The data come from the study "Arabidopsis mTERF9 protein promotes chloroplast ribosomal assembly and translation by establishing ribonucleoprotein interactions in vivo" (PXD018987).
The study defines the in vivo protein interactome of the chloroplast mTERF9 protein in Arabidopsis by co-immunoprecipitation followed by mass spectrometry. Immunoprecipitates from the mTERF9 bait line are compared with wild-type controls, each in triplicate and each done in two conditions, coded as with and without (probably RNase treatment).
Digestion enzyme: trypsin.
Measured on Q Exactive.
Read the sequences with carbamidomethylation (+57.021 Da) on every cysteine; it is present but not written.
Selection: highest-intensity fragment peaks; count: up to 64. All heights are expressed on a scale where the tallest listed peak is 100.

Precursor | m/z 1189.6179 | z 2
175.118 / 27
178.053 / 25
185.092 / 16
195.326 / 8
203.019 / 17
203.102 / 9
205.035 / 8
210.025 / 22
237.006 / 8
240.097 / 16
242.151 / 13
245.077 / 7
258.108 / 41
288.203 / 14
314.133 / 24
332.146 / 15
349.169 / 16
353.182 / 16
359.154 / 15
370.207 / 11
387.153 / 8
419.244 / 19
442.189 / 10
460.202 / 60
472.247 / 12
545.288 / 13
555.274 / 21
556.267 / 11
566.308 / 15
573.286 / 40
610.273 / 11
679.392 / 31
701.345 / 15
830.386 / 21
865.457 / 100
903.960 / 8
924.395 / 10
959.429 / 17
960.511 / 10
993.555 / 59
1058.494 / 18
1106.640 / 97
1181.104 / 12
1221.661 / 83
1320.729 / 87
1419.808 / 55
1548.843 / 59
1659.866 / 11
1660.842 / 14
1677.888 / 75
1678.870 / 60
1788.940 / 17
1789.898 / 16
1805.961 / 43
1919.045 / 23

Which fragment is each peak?
y1 175.118
y2 288.203
y3 419.244
y4 566.308
y5 679.392
y7 865.457
y8 993.555
y9 1106.640
y10 1221.661
y11 1320.729
y12 1419.808
y13 1548.843
y14 1677.888
y15 1805.961
y16 1919.045
b2 203.102
b3 332.146
b4 460.202
b5 573.286
b6 701.345
b7 830.386
b8 959.429
b9 1058.494
y14-H2O 1659.866
y14-NH3 1660.842
y15-NH3 1788.940
b2-H2O 185.092
b3-H2O 314.133
b4-H2O 442.189
b5-H2O 555.274
b5-NH3 556.267
a5 545.288
precursor-NH3++ 1181.104
internal-EQ-H2O 240.097
internal-QL 242.151
internal-EQ 258.108
internal-TEQ 359.154
internal-QLQ 370.207
internal-QEE 387.153

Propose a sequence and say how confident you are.
TTEQLQEEVVDLKGELFMLR
ID confidence: 99%
Other contenders: n/a

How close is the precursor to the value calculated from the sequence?
From the calculated m/z, 1189.6172, an error of +0.6 ppm follows.

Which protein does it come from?
Large ribosomal subunit protein uL29c (RPL29, Q9FJP3), residues 74 to 93 (shared; other genes: 1).

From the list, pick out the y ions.
y1, y2, y3, y4, y5, y7, y8, y9, y10, y11, y12, y13, y14, y15 and y16.